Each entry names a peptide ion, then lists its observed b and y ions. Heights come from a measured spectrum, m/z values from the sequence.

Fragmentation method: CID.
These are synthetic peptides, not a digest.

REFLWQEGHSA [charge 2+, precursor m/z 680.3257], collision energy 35
(286.151,4) = b2
(314.146,5) = y3
(371.167,8) = y4
(433.219,2) = b3
(464.220,2) = y8(2+)
(495.246,2) = b7(2+)
(500.210,10) = y5
(523.756,3) = b8(2+)
(546.303,17) = b4
(592.286,67) = b9(2+)
(602.275,3) = y10(2+)
(628.269,9) = y6
(635.802,100) = b10(2+)
(732.383,18) = b5
(814.348,8) = y7
(860.441,15) = b6
(927.432,1) = y8
(989.484,36) = b7
(1046.505,29) = b8
(1183.564,1) = b9
(1203.543,1) = y10

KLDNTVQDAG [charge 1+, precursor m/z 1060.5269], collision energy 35
(357.213,2) = b3
(390.162,2) = y4
(471.256,5) = b4
(489.230,1) = y5
(572.304,5) = b5
(590.278,1) = y6
(671.372,29) = b6
(704.321,5) = y7
(799.431,24) = b7
(819.348,1) = y8
(914.458,100) = b8
(932.432,7) = y9
(985.495,60) = b9

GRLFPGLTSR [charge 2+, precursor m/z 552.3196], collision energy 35
(175.119,9) = y1
(214.130,14) = b2
(262.151,2) = y2
(267.156,2) = y5(2+)
(286.171,1) = b5(2+)
(315.682,7) = y6(2+)
(327.214,6) = b3
(363.199,4) = y3
(371.224,2) = b7(2+)
(389.216,5) = y7(2+)
(421.748,5) = b8(2+)
(445.758,1) = y8(2+)
(465.264,2) = b9(2+)
(474.282,24) = b4
(476.283,3) = y4
(523.809,9) = y9(2+)
(533.304,10) = y5
(571.335,3) = b5
(628.357,6) = b6
(630.357,100) = y6
(741.441,27) = b7
(777.425,42) = y7
(842.488,17) = b8
(890.509,52) = y8
(929.520,20) = b9